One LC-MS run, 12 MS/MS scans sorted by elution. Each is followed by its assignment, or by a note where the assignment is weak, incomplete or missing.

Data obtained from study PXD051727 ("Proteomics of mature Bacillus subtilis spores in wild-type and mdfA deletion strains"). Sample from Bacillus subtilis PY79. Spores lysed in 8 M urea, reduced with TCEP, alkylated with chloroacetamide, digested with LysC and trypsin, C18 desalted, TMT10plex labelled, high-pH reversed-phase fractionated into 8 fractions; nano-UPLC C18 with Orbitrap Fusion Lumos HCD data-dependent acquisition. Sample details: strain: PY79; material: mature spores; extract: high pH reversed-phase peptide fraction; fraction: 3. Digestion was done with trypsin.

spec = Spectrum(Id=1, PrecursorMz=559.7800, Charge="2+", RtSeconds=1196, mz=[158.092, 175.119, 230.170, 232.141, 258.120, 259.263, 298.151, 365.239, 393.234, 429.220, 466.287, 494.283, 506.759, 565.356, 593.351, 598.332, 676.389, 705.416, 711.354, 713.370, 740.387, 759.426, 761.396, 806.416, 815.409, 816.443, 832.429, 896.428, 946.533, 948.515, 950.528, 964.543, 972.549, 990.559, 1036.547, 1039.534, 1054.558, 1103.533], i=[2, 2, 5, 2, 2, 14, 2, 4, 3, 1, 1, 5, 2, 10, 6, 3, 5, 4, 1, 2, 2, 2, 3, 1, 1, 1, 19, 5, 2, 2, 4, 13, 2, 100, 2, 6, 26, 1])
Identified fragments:
y1-NH3 158.092
y1 175.119
tag ion 230.170
y2 232.141
a1 365.239
b1 393.234
a2 466.287
b2 494.283
a3 565.356
b3 593.351
b4-CH4SO 676.389
b4 740.387
Best match: (+229.16)-YTVM(+15.99)M(+15.99)GR (confidence 90%)
Calculated monoisotopic mass: 1117.5463 Da; Mass error: -0.8 ppm; Bonds covered: 6 of 6; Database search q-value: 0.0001; Species: Bacillus subtilis; Observed mass: 1117.545 Da; Order taken from the database: none

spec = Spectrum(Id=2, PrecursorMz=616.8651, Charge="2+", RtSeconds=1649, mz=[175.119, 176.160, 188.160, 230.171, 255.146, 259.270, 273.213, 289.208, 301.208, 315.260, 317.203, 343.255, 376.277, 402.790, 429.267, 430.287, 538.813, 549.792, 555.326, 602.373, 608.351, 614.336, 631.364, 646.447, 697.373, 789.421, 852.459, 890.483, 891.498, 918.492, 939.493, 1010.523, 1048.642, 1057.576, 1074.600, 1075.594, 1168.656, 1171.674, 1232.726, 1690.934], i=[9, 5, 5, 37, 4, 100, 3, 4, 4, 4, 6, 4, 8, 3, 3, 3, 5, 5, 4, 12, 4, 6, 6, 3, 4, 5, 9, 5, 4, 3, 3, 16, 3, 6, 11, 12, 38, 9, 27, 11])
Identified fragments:
tag ion 230.171
a1 315.260
b1 343.255
y1 376.277
b2 430.287
y3 602.373
parent-NH3²⁺ 608.351
b4-NH3 614.336
b4 631.364
y6 890.483
parent 1232.726
Best match: (+229.16)-ISSNPEK(+229.16) (confidence 90%)
Calculated monoisotopic mass: 1231.7178 Da; Mass error: -1.7 ppm; Bonds covered: 4 of 6; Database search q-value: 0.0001; Species: Bacillus subtilis; Observed mass: 1231.716 Da; Order taken from the database: S3-N4, P5-E6

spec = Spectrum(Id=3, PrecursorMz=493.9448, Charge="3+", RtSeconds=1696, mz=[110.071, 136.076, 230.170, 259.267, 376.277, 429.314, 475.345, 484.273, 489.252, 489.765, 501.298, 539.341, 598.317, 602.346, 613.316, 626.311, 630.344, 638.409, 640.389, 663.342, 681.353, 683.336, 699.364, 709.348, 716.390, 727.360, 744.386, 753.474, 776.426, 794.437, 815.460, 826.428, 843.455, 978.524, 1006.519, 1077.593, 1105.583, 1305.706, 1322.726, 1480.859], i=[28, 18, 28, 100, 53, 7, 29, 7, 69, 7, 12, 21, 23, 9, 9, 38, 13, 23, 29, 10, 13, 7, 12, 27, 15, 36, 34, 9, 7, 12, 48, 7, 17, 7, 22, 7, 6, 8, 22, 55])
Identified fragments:
immonium H 110.071
immonium Y 136.076
tag ion 230.170
y1 376.277
b3 489.252
y2 539.341
a4 598.317
b4 626.311
y3 640.389
a5 699.364
b5-H2O 709.348
b5 727.360
y4 753.474
Best match: (+229.16)-SGDHTLTYK(+229.16) (confidence 99%)
Calculated monoisotopic mass: 1478.8135 Da; Mass error: -0.6 ppm; Bonds covered: 6 of 8; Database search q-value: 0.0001; Species: Bacillus subtilis; Observed mass: 1478.813 Da; Order taken from the database: S1-D3

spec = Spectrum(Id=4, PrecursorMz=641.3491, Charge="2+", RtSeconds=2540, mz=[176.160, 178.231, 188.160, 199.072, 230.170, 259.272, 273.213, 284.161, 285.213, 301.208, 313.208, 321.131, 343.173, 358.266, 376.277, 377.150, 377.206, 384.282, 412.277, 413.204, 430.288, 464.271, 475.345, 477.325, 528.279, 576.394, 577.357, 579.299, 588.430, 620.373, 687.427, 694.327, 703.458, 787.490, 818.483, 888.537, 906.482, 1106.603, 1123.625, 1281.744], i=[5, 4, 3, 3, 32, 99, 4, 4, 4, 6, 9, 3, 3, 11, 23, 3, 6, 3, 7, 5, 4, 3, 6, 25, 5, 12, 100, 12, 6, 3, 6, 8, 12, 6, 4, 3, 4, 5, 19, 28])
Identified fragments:
b2-H2O 199.072
tag ion 230.170
y1-H2O 358.266
y1 376.277
b4-H2O 413.204
y2 477.325
y3 576.394
y4-NH3 687.427
y5-CH4SO 787.490
y6-CH4SO 888.537
Best match: (+42.01)-SSLTM(+15.99)QVTK(+229.16) (confidence 90%)
Calculated monoisotopic mass: 1280.6849 Da; Mass error: -1.0 ppm; Bonds covered: 3 of 8; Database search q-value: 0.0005; Species: Bacillus subtilis; Observed mass: 1280.684 Da; Order taken from the database: S1-Q6

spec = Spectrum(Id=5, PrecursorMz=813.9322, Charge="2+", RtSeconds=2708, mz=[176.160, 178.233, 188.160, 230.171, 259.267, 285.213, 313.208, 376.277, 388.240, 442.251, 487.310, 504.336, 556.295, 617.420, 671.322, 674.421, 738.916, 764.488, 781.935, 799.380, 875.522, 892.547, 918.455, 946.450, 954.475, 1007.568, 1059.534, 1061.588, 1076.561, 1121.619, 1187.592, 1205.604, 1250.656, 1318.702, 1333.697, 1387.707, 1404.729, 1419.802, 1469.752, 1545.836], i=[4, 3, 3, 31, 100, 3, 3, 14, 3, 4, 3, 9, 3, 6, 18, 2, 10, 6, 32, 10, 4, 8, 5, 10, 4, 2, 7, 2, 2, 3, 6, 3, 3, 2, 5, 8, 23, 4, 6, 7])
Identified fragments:
tag ion 230.171
y1 376.277
b2-CH4SO 442.251
y2-NH3 487.310
y2 504.336
b3-CH4SO 556.295
y3 617.420
b4-CH4SO 671.322
y4 764.488
parent-CH4SO²⁺ 781.935
b5-CH4SO 799.380
y5-NH3 875.522
y5 892.547
b6-CH4SO 946.450
y6 1007.568
b7-CH4SO 1059.534
y7 1121.619
b8-CH4SO 1187.592
y8 1250.656
Best match: (+229.16)-M(+15.99)ENDQFLQK(+229.16) (confidence 99%)
Calculated monoisotopic mass: 1625.8489 Da; Mass error: +0.6 ppm; Bonds covered: 8 of 8; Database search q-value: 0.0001; Species: Bacillus subtilis; Observed mass: 1625.850 Da; Order taken from the database: none

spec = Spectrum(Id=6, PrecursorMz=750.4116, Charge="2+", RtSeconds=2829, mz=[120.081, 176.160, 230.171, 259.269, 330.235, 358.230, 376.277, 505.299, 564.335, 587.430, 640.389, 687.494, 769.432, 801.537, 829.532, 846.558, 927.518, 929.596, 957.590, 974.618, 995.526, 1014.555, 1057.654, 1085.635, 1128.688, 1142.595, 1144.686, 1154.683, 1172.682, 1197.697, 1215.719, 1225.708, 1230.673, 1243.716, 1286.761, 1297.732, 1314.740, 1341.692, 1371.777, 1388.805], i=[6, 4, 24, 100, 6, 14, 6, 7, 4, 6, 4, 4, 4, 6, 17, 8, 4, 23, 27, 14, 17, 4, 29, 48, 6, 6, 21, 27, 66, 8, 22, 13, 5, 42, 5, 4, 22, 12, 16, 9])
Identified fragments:
immonium F 120.081
tag ion 230.171
a1 330.235
b1 358.230
y1 376.277
b2 505.299
y3 640.389
y4 769.432
y6 995.526
y7 1142.595
Best match: (+229.16)-QFPEEYTK(+229.16) (confidence 90%)
Calculated monoisotopic mass: 1498.8073 Da; Mass error: +0.9 ppm; Bonds covered: 5 of 7; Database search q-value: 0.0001; Species: Bacillus subtilis; Observed mass: 1498.809 Da; Order taken from the database: P3-E4, Y6-T7

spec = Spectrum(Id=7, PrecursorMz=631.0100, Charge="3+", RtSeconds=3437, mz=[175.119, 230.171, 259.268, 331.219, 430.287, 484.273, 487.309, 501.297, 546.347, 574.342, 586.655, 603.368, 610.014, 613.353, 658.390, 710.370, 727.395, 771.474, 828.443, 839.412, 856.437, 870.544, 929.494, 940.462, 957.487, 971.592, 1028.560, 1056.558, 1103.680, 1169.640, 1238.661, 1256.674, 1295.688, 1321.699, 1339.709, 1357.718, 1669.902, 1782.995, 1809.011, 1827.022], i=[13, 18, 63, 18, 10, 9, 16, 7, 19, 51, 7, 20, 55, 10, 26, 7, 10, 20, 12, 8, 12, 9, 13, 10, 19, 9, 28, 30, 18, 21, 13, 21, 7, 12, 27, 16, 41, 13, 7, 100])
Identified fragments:
y1 175.119
tag ion 230.171
b2-NH3 484.273
b2 501.297
y6-CH4SO 658.390
b4-NH3 710.370
b4 727.395
y7-CH4SO 771.474
a5 828.443
b5-NH3 839.412
b5 856.437
y8-CH4SO 870.544
a6 929.494
b6-NH3 940.462
b6 957.487
y9-CH4SO 971.592
a7 1028.560
b7 1056.558
b8 1169.640
b9-H2O 1238.661
b9 1256.674
b10-H2O 1339.709
b10 1357.718
Best match: (+229.16)-DRPEETVISTVM(+15.99)LR (confidence 99%)
Calculated monoisotopic mass: 1890.0084 Da; Mass error: -0.1 ppm; Bonds covered: 9 of 13; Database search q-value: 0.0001; Species: Bacillus subtilis; Observed mass: 1890.008 Da; Order taken from the database: D1-R2, P3-E4, V11-L13

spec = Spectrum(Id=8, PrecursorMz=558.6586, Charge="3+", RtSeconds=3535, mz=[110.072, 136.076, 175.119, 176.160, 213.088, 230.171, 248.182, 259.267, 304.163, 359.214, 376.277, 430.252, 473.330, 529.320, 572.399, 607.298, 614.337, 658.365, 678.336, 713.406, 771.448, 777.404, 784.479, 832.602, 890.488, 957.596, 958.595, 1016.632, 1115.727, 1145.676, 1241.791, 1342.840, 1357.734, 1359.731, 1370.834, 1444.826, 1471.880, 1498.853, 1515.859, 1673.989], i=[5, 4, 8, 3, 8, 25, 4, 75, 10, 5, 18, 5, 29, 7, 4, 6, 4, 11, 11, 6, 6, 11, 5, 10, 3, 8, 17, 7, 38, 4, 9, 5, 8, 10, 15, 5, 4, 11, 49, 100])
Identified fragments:
tag ion 230.171
y1 376.277
y2 473.330
y3 572.399
b3 607.298
b4-CH4SO 614.337
b4 678.336
b5-CH4SO 713.406
b5 777.404
y5 784.479
b6 890.488
Best match: (+229.16)-TM(+15.99)EAVLPDVPK(+229.16) (confidence 99%)
Calculated monoisotopic mass: 1672.9475 Da; Mass error: +3.8 ppm; Bonds covered: 7 of 10; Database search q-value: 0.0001; Species: Bacillus subtilis; Observed mass: 1672.954 Da; Order taken from the database: T1-E3, P7-D8
Likely co-fragmented peptide: (+229.16)-EAVEILK(+229.16)EER/3 at m/z 558.66, with y1 175.119, y2 304.163, b2 430.252, b3 529.320, b4 658.365, b5 771.448, y6 1016.632, y7 1145.676, b7 1241.791, b8 1370.834

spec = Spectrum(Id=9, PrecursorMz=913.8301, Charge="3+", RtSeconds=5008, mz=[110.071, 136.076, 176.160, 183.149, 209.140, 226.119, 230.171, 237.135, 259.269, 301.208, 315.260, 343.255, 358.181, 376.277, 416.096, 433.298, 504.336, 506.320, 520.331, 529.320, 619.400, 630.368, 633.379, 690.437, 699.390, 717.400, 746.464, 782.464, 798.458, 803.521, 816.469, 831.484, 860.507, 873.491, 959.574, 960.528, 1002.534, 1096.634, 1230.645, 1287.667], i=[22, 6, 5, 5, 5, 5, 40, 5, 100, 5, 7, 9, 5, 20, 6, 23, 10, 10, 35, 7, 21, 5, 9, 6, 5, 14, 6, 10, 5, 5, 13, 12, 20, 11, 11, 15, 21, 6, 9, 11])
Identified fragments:
immonium H 110.071
int(VH-CO) 209.140
tag ion 230.171
int(VH) 237.135
b1 301.208
y1 376.277
y2 433.298
y3 504.336
b3 529.320
b4 630.368
y4 633.379
b5-H2O 699.390
b5 717.400
y5 746.464
b6-H2O 798.458
b6 816.469
y6 860.507
b7 873.491
y7 959.574
b8 1002.534
y8 1096.634
b10 1230.645
b11 1287.667
Best match: (+229.16)-AVETSVGELDGVSAVHVNLEAGK(+229.16) (confidence 90%)
Calculated monoisotopic mass: 2738.4856 Da; Mass error: -6.3 ppm; Bonds covered: 17 of 22; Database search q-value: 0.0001; Species: Bacillus subtilis; Observed mass: 2738.468 Da; Order taken from the database: V2-E3, L9-D10, V12-V15

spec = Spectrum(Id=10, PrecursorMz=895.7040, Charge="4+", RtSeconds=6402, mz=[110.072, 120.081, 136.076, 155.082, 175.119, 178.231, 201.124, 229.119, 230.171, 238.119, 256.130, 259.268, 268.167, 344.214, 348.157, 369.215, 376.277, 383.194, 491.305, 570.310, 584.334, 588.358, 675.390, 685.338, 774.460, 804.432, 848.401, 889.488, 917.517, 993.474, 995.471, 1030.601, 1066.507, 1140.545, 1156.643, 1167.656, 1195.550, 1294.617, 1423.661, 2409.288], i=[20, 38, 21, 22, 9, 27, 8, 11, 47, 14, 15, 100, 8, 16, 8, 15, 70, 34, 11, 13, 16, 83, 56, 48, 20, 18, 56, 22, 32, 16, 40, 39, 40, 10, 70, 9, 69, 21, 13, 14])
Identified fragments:
immonium F 120.081
immonium Y 136.076
tag ion 230.171
int(PGT-H2O) 238.119
int(PGT) 256.130
int(PGI) 268.167
b1 344.214
int(FAE) 348.157
int(PGTL) 369.215
y1 376.277
int(PGID) 383.194
y2 491.305
b3 570.310
y3 588.358
y4 675.390
y5 774.460
y6 889.488
y9 1156.643
Best match: (+229.16)-NPENYFAEVEQATFSPGTLVPGIDVSPDK(+229.16) (confidence 90%)
Calculated monoisotopic mass: 3578.8186 Da; Mass error: -8.9 ppm; Bonds covered: 9 of 28; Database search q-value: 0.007; Species: Bacillus subtilis; Observed mass: 3578.787 Da; Order taken from the database: P2-E3, N4-V20, P21-I23

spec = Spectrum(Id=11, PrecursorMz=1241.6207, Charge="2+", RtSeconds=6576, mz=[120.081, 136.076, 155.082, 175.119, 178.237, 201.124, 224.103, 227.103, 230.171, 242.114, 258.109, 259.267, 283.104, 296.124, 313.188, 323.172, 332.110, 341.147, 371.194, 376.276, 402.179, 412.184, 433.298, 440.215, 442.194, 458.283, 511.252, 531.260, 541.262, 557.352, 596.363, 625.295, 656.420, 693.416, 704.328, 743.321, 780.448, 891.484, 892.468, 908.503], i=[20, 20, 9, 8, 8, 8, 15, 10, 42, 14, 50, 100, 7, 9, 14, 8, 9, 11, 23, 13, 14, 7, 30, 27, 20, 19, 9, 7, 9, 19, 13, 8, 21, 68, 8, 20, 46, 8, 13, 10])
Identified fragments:
immonium Y 136.076
y1 175.119
tag ion 230.171
b2 458.283
b3 557.352
b4 656.420
Best match: (+229.16)-VEVVIPEEYMGDIMGDITSR (confidence 90%)
Calculated monoisotopic mass: 2481.2334 Da; Mass error: -2.6 ppm; Bonds covered: 4 of 19; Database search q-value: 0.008; Species: Bacillus subtilis; Observed mass: 2481.227 Da; Order taken from the database: V1-E2, I5-S19

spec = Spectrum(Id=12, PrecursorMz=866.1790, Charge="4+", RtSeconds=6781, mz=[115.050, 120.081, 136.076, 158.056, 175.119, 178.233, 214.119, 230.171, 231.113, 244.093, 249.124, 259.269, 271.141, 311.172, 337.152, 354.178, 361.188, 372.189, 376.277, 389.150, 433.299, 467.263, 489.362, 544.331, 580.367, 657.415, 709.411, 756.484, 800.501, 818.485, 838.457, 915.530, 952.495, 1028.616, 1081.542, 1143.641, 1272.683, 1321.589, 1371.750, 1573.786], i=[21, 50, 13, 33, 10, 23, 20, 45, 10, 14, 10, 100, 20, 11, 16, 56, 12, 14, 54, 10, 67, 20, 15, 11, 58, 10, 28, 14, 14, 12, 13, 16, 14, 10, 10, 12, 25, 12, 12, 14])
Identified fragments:
immonium F 120.081
immonium Y 136.076
tag ion 230.171
y1 376.277
y2 489.362
y5 818.485
Best match: (+229.16)-EAAGNETAEQM(+15.99)VQSVYDDFTVIAEELK(+229.16) (confidence 60%)
Observed mass: 3460.687 Da